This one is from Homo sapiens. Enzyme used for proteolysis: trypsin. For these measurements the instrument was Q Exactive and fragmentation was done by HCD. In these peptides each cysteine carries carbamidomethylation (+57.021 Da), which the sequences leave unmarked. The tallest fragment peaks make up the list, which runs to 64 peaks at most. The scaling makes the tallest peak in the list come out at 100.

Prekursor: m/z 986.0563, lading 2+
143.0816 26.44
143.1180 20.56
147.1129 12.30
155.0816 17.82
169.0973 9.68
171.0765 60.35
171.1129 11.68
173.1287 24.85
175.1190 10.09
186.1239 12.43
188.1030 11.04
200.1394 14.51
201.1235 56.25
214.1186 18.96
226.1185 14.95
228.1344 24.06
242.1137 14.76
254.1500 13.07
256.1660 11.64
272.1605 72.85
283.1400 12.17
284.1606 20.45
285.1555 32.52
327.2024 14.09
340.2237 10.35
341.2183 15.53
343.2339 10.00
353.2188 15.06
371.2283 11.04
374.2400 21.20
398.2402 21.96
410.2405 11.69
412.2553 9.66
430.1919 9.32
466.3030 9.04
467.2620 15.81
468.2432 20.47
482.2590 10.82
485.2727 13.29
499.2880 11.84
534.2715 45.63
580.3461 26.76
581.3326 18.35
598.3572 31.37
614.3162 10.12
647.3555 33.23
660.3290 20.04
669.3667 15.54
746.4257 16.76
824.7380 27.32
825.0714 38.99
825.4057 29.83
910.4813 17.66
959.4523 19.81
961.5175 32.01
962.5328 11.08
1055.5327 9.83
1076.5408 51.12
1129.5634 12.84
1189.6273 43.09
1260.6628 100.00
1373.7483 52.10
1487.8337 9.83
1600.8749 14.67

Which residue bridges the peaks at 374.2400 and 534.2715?
Observed difference: 160.0315. Matching residue: cysteine (C) with carbamidomethylation. Residue mass: 160.0306.

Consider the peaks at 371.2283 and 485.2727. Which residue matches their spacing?
The difference is 114.0444, which corresponds to asparagine (N), residue mass 114.0429.

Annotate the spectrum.
147.1129  y1 +K
374.2400  y4 +GAV
534.2715  y5 +C
647.3555  y6 +L
746.4257  y7 +V
961.5175  y9 +SQ
1076.5408  y10 +D
1189.6273  y11 +I
1260.6628  y12 +A
1373.7483  y13 +I
1600.8749  y15 +NL
201.1235  b2 +SL
272.1605  b3 +A
371.2283  b4 +V
485.2727  b5 +N
598.3572  b6 +L
254.1500  b3-H2O
353.2188  b4-H2O
467.2620  b5-H2O
468.2432  b5-NH3
580.3461  b6-H2O
581.3326  b6-NH3
173.1287  a2
343.2339  a4
143.1180  internal-AV-CO
171.1129  internal-AV
186.1239  internal-VN-CO
200.1394  internal-NL-CO
214.1186  internal-VN
228.1344  internal-NL
285.1555  internal-AVN
327.2024  internal-VNL
341.2183  internal-NLI
398.2402  internal-LAVN
412.2553  internal-NLIA
430.1919  internal-DSQV

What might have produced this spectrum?
SLAVNLIAIDSQVLCGAVK
Reliability: 90%
Not ruled out: none found

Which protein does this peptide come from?
Complement C3 (C3, P01024), residues 1087 to 1105.

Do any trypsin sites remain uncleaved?
There are none.

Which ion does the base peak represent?
The ion y12 accounts for m/z 1260.6628: the last 12 residues (AIDSQVLCGAVK), charge 1+.

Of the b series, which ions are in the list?
b2, b3, b4, b5 and b6.